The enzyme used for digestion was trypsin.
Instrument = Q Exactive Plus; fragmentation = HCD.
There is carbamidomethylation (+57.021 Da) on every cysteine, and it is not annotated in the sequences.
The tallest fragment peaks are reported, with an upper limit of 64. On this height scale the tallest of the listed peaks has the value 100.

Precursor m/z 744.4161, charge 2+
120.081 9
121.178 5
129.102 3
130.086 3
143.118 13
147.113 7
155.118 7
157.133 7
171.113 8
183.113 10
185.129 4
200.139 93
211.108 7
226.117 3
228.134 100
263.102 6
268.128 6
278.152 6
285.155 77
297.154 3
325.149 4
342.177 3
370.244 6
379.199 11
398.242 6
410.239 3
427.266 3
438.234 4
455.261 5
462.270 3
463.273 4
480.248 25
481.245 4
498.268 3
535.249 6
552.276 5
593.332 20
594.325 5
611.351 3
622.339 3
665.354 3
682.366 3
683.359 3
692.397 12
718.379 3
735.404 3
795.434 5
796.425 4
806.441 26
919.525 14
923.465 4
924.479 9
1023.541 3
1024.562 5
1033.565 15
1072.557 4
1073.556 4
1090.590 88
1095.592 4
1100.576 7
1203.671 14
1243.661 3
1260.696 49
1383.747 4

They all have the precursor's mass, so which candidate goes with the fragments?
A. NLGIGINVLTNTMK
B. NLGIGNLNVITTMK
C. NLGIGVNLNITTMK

Final answer: B, NLGIGNLNVITTMK.

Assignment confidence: high
Peak identities:
129.102 → y1-H2O
130.086 → y1-NH3
143.118 → int. LG-CO
147.113 → y1
171.113 → int. LG
200.139 → a2
211.108 → b2-NH3
228.134 → b2
268.128 → b3-NH3
278.152 → y2
285.155 → b3
342.177 → int. NLN
370.244 → a4
379.199 → y3
398.242 → b4
427.266 → a5
438.234 → b5-NH3
455.261 → b5
480.248 → y4
552.276 → b6-NH3
593.332 → y5
622.339 → y12-NH3(2+)
665.354 → b7-NH3
692.397 → y6
735.404 → prec-H2O(2+)
796.425 → b8
806.441 → y7
919.525 → y8
1033.565 → y9
1073.556 → y10-NH3
1090.590 → y10
1203.671 → y11
1243.661 → y12-NH3
1260.696 → y12